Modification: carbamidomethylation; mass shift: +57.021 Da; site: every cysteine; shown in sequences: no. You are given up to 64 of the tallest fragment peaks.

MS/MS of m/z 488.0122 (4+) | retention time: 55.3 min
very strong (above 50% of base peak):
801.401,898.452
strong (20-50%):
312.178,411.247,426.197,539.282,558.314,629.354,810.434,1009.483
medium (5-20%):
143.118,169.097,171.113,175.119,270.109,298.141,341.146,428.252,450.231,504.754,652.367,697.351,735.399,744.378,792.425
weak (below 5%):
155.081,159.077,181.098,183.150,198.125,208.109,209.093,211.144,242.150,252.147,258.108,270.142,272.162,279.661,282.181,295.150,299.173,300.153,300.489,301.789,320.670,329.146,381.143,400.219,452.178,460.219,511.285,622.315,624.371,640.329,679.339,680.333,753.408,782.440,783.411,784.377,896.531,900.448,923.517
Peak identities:
175.119: y1 +R
312.178: y2 +H
411.247: y3 +V
558.314: y4 +F
279.661: y4 2+
629.354: y5 +A
744.378: y6 +D
801.401: y7 +G
898.452: y8 +P
300.153: y8 3+
211.144: b2 +IP
282.181: b3 +A
539.282: b5 +EQ
652.367: b6 +I
753.408: b7 +T
810.434: b8 +G
923.517: b9 +L
295.150: y2-NH3
784.377: y7-NH3
1009.483: y9-NH3
504.754: y9-H2O 2+
640.329: y12-H2O 2+
735.399: b7-H2O
792.425: b8-H2O
183.150: a2
511.285: a5
624.371: a6
782.440: a8
143.118: int(GL-CO)
155.081: int(PG)
159.077: int(TG)
169.097: int(PA)
171.113: int(GL)
242.150: int(QI)
258.108: int(EQ)
270.109: int(PGD)
272.162: int(ITG)
298.141: int(PAE)
299.173: int(GLQ)
329.146: int(AEQ)
341.146: int(PGDA)
400.219: int(QITG)
426.197: int(PAEQ)
Proposed peptide: IPAEQITGLQPGDAFVHR 0.99
Modifications: none | Formula: C87H137N25O26 | Precursor mass error: +1.6 ppm | Cleavages seen: 15 of 17 | Measured neutral mass: 1948.020 Da

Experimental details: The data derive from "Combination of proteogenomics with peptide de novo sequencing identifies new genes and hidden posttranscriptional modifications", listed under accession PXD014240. The sample material stems from Sordaria macrospora. For digestion, trypsin was used.